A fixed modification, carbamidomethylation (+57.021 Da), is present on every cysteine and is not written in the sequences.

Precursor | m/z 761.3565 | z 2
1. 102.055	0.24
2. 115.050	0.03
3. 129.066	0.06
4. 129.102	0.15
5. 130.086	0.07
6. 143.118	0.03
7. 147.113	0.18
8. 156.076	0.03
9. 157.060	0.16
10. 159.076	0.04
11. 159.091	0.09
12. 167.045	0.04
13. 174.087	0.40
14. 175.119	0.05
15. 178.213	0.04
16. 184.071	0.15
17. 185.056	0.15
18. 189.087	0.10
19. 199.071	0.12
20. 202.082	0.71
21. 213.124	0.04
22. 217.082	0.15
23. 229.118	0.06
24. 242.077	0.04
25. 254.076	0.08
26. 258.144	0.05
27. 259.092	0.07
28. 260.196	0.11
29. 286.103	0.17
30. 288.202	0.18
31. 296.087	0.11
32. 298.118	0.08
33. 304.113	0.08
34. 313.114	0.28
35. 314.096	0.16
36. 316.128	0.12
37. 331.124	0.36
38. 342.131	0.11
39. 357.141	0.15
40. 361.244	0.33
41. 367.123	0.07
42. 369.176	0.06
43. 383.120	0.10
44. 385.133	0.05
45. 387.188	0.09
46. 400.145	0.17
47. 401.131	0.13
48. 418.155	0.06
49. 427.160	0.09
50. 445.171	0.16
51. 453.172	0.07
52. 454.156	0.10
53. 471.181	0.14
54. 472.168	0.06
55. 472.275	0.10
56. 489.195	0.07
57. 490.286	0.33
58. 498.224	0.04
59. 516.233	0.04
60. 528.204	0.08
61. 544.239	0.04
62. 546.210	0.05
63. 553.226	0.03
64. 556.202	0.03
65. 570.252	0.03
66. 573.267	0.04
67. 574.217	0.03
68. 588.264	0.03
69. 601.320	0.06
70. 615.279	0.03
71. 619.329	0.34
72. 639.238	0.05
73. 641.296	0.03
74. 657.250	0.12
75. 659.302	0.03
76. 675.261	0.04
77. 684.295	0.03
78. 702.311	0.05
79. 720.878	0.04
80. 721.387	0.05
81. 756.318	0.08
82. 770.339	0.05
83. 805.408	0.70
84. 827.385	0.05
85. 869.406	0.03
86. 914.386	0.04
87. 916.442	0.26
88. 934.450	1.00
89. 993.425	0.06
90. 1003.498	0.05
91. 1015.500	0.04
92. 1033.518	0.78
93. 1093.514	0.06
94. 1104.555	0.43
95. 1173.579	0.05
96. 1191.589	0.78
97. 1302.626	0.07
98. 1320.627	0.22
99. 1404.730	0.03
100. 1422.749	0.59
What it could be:
#1 NSESAVEWEETLK (prob. 0.99)
Modifications: none | Elemental formula: C65H100N16O26 | Calculated mass: 1520.6995 Da | Error: -0.7 ppm | Share of listed intensity explained: 76% | Cleavages seen: 11 of 12 | Precursor neutral mass: 1520.698 Da
Peak identities: {"102.055": "immonium E", "129.102": "y1-H2O", "130.086": "y1-NH3", "147.113": "y1", "159.076": "internal SA", "159.091": "immonium W", "174.087": "a2", "184.071": "b2-H2O", "185.056": "b2-NH3", "189.087": "internal SE-CO", "199.071": "internal SE-H2O", "202.082": "b2", "217.082": "internal SE", "229.118": "internal VE", "258.144": "internal SAV", "259.092": "internal EE", "260.196": "y2", "286.103": "internal SES-H2O", "298.118": "internal EW-H2O", "304.113": "internal SES", "313.114": "b3-H2O", "314.096": "b3-NH3", "316.128": "internal EW", "331.124": "b3", "361.244": "y3", "387.188": "internal ESAV", "400.145": "b4-H2O", "401.131": "b4-NH3", "418.155": "b4", "427.160": "internal EWE-H2O", "445.171": "internal EWE", "471.181": "b5-H2O", "472.168": "b5-NH3", "472.275": "y4-H2O", "489.195": "b5", "490.286": "y4", "544.239": "internal VEWE", "570.252": "b6-H2O", "574.217": "internal EWEE", "588.264": "b6", "601.320": "y5-H2O", "619.329": "y5", "805.408": "y6", "916.442": "y7-H2O", "934.450": "y7", "1015.500": "y8-H2O", "1033.518": "y8", "1104.555": "y9", "1173.579": "y10-H2O", "1191.589": "y10", "1302.626": "y11-H2O", "1320.627": "y11"}

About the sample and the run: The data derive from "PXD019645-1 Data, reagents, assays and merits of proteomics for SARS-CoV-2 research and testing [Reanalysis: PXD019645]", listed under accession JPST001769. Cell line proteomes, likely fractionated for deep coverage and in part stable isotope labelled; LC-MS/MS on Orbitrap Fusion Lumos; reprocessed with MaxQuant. For digestion, trypsin was used. Measurements were performed with Orbitrap Fusion Lumos as the instrument.